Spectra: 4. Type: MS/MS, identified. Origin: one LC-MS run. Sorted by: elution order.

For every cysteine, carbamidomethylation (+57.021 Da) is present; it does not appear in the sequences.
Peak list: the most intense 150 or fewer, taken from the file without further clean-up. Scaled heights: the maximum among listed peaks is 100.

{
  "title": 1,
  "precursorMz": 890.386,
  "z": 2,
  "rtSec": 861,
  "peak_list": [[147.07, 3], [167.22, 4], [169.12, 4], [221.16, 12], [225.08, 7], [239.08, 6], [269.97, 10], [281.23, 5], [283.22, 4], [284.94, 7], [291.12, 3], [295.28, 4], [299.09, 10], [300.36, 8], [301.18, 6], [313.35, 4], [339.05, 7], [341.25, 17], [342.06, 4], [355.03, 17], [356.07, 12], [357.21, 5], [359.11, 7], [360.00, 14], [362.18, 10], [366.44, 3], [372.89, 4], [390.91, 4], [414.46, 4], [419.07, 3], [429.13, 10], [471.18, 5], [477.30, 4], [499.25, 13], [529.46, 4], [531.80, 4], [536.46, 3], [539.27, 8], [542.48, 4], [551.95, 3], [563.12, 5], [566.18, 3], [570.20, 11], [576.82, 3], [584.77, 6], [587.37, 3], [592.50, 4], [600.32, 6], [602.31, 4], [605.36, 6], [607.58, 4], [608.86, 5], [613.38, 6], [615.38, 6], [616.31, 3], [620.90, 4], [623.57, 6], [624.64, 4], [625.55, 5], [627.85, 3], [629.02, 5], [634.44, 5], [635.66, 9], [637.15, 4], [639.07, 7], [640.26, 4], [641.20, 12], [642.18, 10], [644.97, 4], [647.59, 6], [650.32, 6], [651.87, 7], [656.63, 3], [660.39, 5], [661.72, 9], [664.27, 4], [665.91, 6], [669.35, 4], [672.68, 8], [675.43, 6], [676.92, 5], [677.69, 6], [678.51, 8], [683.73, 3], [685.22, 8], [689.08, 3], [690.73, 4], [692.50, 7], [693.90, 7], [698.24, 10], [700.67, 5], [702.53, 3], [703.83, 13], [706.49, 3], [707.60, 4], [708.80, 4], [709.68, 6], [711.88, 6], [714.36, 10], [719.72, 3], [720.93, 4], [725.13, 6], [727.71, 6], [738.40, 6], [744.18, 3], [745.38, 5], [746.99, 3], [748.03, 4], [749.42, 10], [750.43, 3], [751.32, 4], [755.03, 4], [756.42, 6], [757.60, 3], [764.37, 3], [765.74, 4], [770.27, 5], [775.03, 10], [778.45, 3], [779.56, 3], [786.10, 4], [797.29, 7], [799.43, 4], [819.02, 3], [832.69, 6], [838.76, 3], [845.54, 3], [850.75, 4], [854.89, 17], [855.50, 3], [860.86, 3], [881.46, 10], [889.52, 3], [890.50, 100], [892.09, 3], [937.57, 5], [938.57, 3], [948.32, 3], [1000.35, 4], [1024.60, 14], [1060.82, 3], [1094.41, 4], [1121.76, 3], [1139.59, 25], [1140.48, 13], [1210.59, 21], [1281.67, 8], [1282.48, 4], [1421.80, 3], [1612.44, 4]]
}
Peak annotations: y1 +K (147.07) | y3 +GS (291.12) | y4 +A (362.18) | y5 +D (477.30) | y7 +GA (605.36) | y8 +S (692.50) | y9 +G (749.42) | y11 +ST (937.57) | y12 +S (1024.60) | y13 +N[Deamidated] (1139.59) | y14 +A (1210.59) | y15 +A (1281.67) | y16^2+ +A (676.92) | y20^2+ (854.89) | b2 +AP (169.12) | b4 +GD (341.25) | b6 +SA (499.25) | b9 +AAN[Deamidated] (756.42) | y7-H2O (587.37) | b9-H2O (738.40) | a8 (613.38) | b7 or y13^2+ (570.20) | y15^2+ or b8 (641.20) | prec-H2O^2+ (881.46) | y9 isotope (750.43) | b9 isotope (757.60) | y11 isotope (938.57) | y13 isotope (1140.48) | y15 isotope (1282.48)
Candidate: APGDSAAAN[Deamidated]SSTGSGADAGSK
Reliability: almost certain, 98%
Molecular formula: C68H110N22O34
Protein's organism: Methylorubrum extorquens
Measured neutral mass: 1778.757 Da

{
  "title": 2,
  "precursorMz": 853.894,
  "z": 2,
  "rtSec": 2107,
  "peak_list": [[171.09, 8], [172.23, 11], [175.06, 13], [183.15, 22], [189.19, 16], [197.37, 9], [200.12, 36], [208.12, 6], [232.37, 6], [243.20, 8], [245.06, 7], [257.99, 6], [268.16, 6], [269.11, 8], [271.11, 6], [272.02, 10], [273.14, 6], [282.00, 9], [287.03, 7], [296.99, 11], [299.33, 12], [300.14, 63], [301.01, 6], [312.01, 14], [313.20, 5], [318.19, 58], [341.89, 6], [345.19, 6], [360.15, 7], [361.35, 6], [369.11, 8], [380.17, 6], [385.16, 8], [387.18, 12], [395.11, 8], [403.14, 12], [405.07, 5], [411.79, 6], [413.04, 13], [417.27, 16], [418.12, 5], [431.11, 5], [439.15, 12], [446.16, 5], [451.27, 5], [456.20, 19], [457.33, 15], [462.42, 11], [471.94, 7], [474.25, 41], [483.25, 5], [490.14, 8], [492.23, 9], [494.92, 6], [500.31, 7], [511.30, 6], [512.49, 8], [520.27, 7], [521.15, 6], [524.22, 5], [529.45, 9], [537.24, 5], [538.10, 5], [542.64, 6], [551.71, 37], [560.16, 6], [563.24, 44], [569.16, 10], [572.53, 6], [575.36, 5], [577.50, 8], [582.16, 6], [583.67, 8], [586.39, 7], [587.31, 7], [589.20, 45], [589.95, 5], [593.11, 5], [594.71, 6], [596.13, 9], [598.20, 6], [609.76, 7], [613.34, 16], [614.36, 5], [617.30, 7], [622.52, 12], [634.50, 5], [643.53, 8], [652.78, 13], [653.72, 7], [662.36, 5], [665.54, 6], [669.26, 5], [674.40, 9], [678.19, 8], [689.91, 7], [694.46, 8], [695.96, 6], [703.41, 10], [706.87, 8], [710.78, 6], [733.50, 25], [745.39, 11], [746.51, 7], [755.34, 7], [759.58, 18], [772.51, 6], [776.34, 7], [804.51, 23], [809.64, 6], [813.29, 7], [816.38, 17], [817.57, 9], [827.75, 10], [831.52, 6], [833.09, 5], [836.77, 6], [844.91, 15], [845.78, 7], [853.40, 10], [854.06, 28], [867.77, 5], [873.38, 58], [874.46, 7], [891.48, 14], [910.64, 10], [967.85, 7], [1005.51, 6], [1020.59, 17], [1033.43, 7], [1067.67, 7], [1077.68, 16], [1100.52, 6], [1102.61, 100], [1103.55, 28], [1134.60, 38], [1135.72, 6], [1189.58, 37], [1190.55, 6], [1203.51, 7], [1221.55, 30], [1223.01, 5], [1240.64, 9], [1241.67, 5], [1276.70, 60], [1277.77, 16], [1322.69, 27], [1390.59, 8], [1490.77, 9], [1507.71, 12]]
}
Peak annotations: y1 +R (175.06) | y3 +QG (360.15) | y4 +G (417.27) | y5 +G (474.25) | y6 +N[Deamidated] (589.20) | y8 +GL (759.58) | y9 +G (816.38) | y10 +G (873.38) | y11 +F (1020.59) | y12 +G (1077.68) | y13 +G (1134.60) | y14 +S (1221.55) | y15 +T (1322.69) | y17 +AN (1507.71) | b2 +AQ (200.12) | b3 +A (271.11) | b4 +N (385.16) | b10 (891.48) | b12 +GG (1005.51) | y5-H2O (456.20) | y14-H2O (1203.51) | y17-NH3 (1490.77) | b2-NH3 (183.15) | b7-NH3 (613.34) | b8-H2O (669.26) | b13-H2O (1100.52) | a2 (172.23) | a3 (243.20) | prec-H2O^2+ (844.91) | y4 isotope (418.12) | b7-NH3 isotope (614.36) | y9 isotope (817.57) | y13 isotope (1135.72)
Candidate: AQANTSGGFGGGLN[Deamidated]GGQGR
Reliability: almost certain, 99%
Molecular formula: C68H107N25O27
Protein's organism: Methylorubrum extorquens
Measured neutral mass: 1705.773 Da

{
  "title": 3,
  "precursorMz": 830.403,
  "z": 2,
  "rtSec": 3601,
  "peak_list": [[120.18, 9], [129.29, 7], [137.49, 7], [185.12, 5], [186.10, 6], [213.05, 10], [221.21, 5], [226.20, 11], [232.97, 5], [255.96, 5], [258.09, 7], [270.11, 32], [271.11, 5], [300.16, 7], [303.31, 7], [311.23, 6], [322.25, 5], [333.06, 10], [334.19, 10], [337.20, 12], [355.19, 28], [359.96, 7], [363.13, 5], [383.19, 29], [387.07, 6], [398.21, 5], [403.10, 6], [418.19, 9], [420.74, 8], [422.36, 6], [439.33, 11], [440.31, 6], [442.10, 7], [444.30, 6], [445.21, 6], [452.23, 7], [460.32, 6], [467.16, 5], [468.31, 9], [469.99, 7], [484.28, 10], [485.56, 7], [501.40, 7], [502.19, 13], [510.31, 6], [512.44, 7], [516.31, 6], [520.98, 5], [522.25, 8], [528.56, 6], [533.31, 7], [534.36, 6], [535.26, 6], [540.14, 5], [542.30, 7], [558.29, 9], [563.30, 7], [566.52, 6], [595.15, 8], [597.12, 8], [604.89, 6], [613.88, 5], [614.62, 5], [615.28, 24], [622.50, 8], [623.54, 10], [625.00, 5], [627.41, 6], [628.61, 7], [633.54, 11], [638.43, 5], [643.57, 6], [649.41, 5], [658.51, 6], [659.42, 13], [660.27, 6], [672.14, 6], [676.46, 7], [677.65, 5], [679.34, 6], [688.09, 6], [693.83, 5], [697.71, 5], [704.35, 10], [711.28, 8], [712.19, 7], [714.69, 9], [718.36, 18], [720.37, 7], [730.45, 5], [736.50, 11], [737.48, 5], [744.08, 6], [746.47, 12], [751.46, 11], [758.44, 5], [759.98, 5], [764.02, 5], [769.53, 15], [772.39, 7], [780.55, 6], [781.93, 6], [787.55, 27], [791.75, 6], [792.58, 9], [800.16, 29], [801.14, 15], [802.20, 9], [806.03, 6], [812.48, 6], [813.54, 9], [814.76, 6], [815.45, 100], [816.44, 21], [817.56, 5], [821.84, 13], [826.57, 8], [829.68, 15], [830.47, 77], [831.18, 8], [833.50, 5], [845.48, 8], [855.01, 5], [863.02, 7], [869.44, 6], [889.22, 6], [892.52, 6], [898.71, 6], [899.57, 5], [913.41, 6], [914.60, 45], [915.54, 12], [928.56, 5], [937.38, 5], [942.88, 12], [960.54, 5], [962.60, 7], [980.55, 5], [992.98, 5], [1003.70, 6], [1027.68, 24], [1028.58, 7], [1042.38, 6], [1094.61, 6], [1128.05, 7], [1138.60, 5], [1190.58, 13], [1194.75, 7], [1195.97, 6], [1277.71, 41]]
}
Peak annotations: y3 +AGR (303.31) | y4 +D (418.19) | y5 +D (533.31) | y7 +AN (718.36) | y8 +P (815.45) | y9 +V (914.60) | y10 +I (1027.68) | y11 +Y (1190.58) | y12 +S (1277.71) | b2 +PD (213.05) | b3 +G (270.11) | b4 +I (383.19) | b6 +SY (633.54) | b7 +I (746.47) | b8 +V (845.48) | y5-NH3 (516.31) | b5-H2O (452.23) | b6-H2O (615.28) | a2 (185.12) | a4 (355.19) | y8 isotope (816.44) | y9 isotope (915.54) | y10 isotope (1028.58)
Candidate: PDGISYIVPANDDAGR
Reliability: almost certain, 99%
Molecular formula: C71H110N20O26
Protein's organism: Methylorubrum extorquens
Measured neutral mass: 1658.791 Da

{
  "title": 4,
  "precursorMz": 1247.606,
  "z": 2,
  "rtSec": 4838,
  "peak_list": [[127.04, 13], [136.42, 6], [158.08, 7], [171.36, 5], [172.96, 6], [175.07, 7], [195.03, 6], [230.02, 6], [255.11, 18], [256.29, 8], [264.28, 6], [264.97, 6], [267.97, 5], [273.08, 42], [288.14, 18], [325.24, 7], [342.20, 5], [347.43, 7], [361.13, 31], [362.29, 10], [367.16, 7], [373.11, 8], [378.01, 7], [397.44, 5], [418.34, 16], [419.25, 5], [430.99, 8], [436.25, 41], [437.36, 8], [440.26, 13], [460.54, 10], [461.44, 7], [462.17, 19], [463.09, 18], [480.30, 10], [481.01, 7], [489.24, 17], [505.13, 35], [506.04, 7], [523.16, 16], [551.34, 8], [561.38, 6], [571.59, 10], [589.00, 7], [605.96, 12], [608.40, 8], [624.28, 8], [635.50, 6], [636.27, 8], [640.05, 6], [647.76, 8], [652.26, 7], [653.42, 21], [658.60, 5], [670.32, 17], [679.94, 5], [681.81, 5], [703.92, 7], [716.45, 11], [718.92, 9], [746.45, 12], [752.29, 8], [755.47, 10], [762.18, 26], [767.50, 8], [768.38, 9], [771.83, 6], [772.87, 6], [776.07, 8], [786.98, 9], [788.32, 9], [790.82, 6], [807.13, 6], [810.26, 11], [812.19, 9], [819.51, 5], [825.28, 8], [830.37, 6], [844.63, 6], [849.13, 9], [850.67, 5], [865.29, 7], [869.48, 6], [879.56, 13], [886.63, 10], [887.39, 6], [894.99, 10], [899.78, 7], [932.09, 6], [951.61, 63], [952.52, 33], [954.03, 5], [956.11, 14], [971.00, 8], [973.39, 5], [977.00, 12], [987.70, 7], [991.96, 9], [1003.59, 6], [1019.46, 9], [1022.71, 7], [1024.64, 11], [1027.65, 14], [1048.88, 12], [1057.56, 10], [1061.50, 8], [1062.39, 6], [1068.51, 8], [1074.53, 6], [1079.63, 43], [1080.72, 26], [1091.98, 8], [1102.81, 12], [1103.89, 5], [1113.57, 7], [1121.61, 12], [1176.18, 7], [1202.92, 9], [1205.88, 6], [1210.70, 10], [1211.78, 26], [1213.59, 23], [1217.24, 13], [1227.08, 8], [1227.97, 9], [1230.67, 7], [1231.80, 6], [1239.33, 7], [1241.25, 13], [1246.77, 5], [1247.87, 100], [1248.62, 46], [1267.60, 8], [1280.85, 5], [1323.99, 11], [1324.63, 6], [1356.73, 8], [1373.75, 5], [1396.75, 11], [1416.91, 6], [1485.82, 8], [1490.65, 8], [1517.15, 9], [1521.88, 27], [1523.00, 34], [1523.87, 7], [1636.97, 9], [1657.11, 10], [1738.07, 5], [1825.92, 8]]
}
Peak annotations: y1 +R (175.07) | y3 +SV (361.13) | y7 (767.50) | y9 +PS (951.61) | y10 +A (1022.71) | y11 +G (1079.63) | y12 +M (1210.70) | y12^2+ (605.96) | y15 +PTL (1521.88) | y16 +D (1636.97) | y17 +T (1738.07) | y17^2+ (869.48) | b2 +[Carbamyl]-TQ (273.08) | b3 +Y (436.25) | b4 +S (523.16) | b5 +F (670.32) | b8 +STD (973.39) | y1-NH3 (158.08) | b2-H2O (255.11) | b5-H2O (652.26) | b11-NH3 (1267.60) | a7 (830.37) | b5-NH3 or y13-H2O^2+ (653.42) | y3 isotope (362.29) | b3 isotope (437.36) | y9 isotope (952.52) | y11 isotope (1080.72)
Candidate: [Carbamyl]-TQYSFSTDPTLMGAPSGHLVSVR
Reliability: highly likely, 90%
Molecular formula: C108H168N30O36S
Protein's organism: Methylorubrum extorquens
Measured neutral mass: 2493.197 Da

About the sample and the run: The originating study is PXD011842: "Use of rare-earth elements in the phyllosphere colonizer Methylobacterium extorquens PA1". Sample species: Methylorubrum extorquens PA1. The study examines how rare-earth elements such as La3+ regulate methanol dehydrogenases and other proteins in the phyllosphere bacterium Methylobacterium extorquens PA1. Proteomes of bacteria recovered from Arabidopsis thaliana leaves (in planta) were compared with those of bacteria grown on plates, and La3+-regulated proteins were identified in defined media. Conditions of this sample: strain: PA1; material: bacterial cells. For digestion, trypsin was used. The spectra come from Orbitrap Fusion, and fragmentation was by HCD. The fragment scans are low resolution (about ±0.5 m/z).